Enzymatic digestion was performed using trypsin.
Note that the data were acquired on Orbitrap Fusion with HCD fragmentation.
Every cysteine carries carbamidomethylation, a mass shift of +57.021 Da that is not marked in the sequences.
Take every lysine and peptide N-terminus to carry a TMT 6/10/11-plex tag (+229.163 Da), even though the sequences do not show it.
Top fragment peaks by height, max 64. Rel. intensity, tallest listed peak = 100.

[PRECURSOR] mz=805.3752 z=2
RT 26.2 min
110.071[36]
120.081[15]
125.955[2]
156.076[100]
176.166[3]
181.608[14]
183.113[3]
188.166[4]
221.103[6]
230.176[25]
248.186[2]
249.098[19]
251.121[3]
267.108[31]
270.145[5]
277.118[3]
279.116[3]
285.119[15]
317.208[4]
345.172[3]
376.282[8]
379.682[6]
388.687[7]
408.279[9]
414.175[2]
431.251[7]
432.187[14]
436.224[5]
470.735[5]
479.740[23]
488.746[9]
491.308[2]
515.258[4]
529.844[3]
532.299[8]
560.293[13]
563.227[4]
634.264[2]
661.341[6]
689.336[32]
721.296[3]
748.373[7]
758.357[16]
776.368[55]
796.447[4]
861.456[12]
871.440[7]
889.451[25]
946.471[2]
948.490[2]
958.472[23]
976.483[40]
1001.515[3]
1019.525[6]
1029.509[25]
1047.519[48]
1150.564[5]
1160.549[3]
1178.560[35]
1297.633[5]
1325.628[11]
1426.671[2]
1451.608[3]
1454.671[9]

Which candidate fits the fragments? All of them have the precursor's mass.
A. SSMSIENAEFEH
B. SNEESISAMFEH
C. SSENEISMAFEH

(B)

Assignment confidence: 99%
Peak labels:
156.076: y1
776.368: b5
1047.519: b8
976.483: b7
110.071: imm. H
1178.560: b9
689.336: b4
267.108: y2-H2O
1029.509: b8-H2O
889.451: b6
958.472: b7-H2O
758.357: b5-H2O
120.081: imm. F
285.119: y2
432.187: y3
560.293: b3
861.456: a6
1325.628: b10
1454.671: b11
532.299: a3
431.251: b2
871.440: b6-H2O
748.373: a5
1019.525: a8
661.341: a4
1297.633: a10
1150.564: a9
317.208: b1
563.227: y4
721.296: y6
251.121: int(MF-CO)
1160.549: b9-H2O
279.116: int(MF)
277.118: int(FE)
948.490: a7
1426.671: a11
634.264: y5
414.175: y3-H2O